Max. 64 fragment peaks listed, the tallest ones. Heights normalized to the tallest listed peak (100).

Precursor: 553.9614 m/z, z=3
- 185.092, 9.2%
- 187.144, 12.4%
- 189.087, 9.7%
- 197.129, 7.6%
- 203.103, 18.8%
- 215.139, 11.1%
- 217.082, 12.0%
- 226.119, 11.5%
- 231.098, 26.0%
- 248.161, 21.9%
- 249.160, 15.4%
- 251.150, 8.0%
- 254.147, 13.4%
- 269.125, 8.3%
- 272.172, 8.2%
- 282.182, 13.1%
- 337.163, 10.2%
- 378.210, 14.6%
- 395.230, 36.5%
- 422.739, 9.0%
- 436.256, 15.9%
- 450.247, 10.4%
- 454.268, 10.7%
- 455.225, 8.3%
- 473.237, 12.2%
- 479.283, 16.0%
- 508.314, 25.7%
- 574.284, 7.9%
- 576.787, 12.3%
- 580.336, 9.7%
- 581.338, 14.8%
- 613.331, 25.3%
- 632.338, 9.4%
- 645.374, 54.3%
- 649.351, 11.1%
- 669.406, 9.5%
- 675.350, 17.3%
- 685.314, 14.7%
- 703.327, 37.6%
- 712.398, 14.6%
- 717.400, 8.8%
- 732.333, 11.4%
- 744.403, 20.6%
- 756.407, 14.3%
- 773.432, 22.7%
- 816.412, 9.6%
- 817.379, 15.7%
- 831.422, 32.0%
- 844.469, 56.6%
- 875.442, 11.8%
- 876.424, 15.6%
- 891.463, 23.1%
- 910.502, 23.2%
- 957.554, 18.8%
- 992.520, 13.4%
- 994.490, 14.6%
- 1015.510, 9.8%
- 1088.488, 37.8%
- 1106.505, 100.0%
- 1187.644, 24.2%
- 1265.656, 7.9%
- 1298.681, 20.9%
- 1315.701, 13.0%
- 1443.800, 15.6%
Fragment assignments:
- y2 +TK, 248.161
- y3 +F, 395.230
- y4 +I, 508.314
- y5 +H, 645.374
- y6 +Q, 773.432
- y7 +A, 844.469
- y7++, 422.739
- y8 +I, 957.554
- y8++, 479.283
- y10 +TE, 1187.644
- y11 +Q, 1315.701
- y12 +K, 1443.800
- b2 +TD, 217.082
- b4 +KQ, 473.237
- b5 +T, 574.284
- b6 +E, 703.327
- b7 +I, 816.412
- b9 +AQ, 1015.510
- b10++ +H, 576.787
- b11 +I, 1265.656
- y6-NH3, 756.407
- y6-H2O++, 378.210
- y11-NH3, 1298.681
- y11-H2O++, 649.351
- b4-H2O, 455.225
- b6-H2O, 685.314
- a2, 189.087
- int(TE-CO), 203.103
- int(TE), 231.098
- int(HI), 251.150
- int(AQH), 337.163
- int(IAQH), 450.247
Hits:
- TDKQTEIAQHIFTK (almost certain)
Molecular formula: C73H118N20O24
Theoretical neutral mass: 1658.8628 Da
Bonds covered: 11 of 13
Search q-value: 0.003
Source protein: Methionine--tRNA ligase, cytoplasmic (MES1, P00958)
Species: Saccharomyces cerevisiae
Cleavage: one end was not made by the enzyme
Residues whose order the peaks leave open: T1-D2, T13-K14

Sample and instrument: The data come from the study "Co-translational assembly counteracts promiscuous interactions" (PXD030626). The sample was sourced from Saccharomyces cerevisiae. Sample conditions: material: affinity pull-down eluate. For digestion, trypsin was used. MS used: Orbitrap Fusion Lumos. Fragments with a clear isotope pattern were recalculated as singly charged ions.